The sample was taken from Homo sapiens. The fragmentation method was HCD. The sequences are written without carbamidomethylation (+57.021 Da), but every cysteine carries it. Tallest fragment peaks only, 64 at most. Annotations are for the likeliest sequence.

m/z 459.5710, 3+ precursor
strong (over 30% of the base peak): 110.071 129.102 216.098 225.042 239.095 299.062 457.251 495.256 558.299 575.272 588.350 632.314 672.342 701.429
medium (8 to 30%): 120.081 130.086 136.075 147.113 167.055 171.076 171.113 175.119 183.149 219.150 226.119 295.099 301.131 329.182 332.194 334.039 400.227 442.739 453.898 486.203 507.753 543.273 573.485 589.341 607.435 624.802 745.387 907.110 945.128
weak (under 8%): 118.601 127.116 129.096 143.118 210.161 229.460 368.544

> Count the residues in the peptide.
Number of residues: 12.

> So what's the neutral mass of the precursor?
The value is 1375.691 Da, the product of (m/z − 1.00728) and 3.

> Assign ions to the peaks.
- y1, 147.113
- y3, 332.194
- y4, 495.256
- y10^2, 575.272
- y11^2, 624.802
- b6, 632.314
- b7, 745.387
- y1-H2O, 129.102
- y1-NH3, 130.086
- y10-CH4SO^2, 543.273
- b2-H2O, 210.161
- p-NH3^3, 453.898
- Imm-H, 110.071
- Imm-Y, 136.075

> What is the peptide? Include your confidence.
KVADM[+15.9949]ALHYANK (near certain)

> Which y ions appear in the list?
y1, y3, y4, y10 and y11.

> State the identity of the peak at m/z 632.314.
m/z 632.314, ion b6, the first 6 residues (KVADMA), charge 1+.